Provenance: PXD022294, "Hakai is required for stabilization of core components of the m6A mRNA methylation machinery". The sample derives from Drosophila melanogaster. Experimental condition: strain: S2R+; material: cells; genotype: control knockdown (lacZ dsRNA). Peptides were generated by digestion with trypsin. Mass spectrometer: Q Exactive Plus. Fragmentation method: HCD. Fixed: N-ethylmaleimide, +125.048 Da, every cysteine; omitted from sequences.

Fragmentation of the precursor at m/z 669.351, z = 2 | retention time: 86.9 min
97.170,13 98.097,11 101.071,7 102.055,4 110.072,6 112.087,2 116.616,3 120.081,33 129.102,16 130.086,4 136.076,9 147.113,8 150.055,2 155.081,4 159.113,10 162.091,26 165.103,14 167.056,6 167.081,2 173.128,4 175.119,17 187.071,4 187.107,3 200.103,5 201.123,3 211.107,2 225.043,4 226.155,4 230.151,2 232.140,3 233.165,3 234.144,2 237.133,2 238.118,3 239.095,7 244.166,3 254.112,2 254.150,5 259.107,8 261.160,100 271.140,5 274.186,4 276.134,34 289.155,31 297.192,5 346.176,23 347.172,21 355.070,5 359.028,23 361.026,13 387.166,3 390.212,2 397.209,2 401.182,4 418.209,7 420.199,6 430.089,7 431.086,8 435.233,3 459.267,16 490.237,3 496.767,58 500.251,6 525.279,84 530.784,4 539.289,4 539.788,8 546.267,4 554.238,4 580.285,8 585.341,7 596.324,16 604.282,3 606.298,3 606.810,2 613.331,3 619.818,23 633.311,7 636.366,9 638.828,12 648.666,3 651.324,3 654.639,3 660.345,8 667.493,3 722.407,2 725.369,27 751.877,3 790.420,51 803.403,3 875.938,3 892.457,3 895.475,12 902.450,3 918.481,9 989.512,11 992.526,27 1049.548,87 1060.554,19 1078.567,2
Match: [Delta:H(2)C(2)]-VYGPGIEHGQVR 0.70
Neutral mass: 1336.687 Da
Peak annotations:
175.12	y1
274.19	y2
459.27	y4
596.32	y5
725.37	y6
895.48	y8
992.53	y9
496.77	y9^2
1049.55	y10
525.28	y10^2
606.81	y11^2
289.16	b2
346.18	b3
500.25	b5
613.33	b6
98.10	a1
261.16	a2
585.34	a6
660.35	precursor-18^2
155.08	internal-GP
397.21	internal-PGIE
101.07	imm. Q
102.06	imm. E
110.07	imm. H
112.09	imm. R-17
136.08	imm. Y